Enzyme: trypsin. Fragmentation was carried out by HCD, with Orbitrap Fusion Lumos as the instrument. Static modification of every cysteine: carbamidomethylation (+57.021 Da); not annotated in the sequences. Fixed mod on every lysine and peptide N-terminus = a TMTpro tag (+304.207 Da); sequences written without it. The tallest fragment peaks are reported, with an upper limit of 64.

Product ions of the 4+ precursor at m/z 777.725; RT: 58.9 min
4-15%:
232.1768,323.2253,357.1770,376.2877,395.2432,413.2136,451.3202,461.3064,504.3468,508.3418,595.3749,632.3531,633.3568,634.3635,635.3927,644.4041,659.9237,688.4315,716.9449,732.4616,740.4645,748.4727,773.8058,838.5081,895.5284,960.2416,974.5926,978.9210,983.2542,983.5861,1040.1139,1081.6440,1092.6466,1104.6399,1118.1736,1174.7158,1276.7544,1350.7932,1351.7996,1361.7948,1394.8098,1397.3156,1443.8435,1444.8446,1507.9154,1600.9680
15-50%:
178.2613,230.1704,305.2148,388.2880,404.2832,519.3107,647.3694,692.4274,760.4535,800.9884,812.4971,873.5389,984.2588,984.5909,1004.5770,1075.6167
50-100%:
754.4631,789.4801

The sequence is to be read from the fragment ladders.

Given a precursor m/z of 777.725 and a charge of 4+, the neutral mass equals 3106.871 Da.

y fragments, read from the C-terminus, starting with one water and one proton (19.018):
y1 451.3202: +432.3024 = K(+304.21)
y2 508.3418: +57.0216 = G
y3 595.3749: +87.0331 = S
y4 692.4274: +97.0525 = P
y5 789.4801: +97.0527 = P
y? 1600.9680: +811.4879 = unidentified residues
Last y ion to whole peptide (MH+): 1506.91 = unidentified residues

b series, N-terminal residue first, counted from a proton (1.007):
b1 404.2832: +403.2759 = V with the terminal +304.21
b2 519.3107: +115.0275 = D
b3 647.3694: +128.0587 = Q
b4 760.4535: +113.0841 = L/I
b5 873.5389: +113.0854 = L/I
b6 1004.5770: +131.0381 = M
b7 1075.6167: +71.0397 = A
b8 1507.9154: +432.2987 = K(+304.21)

Together the steps give VDQLLMAK[811.4879]PPSGK, with each open stretch written as its mass. I and L are not distinguished.

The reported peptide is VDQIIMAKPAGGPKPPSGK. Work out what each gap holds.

- PAGGPK[TMTpro]: calculated 811.488, observed 811.4879
Whole peptide: calculated 3106.868 Da, measured 3106.871.

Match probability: 99%
Annotated peaks:
| m/z | ion |
|---|---|
| 451.3202 | y1 |
| 508.3418 | y2 |
| 595.3749 | y3 |
| 692.4274 | y4 |
| 789.4801 | y5 |
| 395.2432 | y5^2+ |
| 659.9237 | y7^2+ |
| 688.4315 | y8^2+ |
| 716.9449 | y9^2+ |
| 1600.9680 | y11 |
| 800.9884 | y11^2+ |
| 1118.1736 | y14^2+ |
| 1174.7158 | y15^2+ |
| 404.2832 | b1 |
| 519.3107 | b2 |
| 647.3694 | b3 |
| 760.4535 | b4 |
| 873.5389 | b5 |
| 1004.5770 | b6 |
| 1075.6167 | b7 |
| 1507.9154 | b8 |
| 754.4631 | b8^2+ |
| 838.5081 | b10^2+ |
| 895.5284 | b12^2+ |
| 773.8058 | b14^3+ |
| 376.2877 | a1 |
| 732.4616 | a4 |
| 357.1770 | int DQI |
| 504.3468 | int AK |
| 644.4041 | int GGPK |
| 748.4727 | int IMAK |
| 812.4971 | int PAGGPK |
| 305.2148 | whole tag |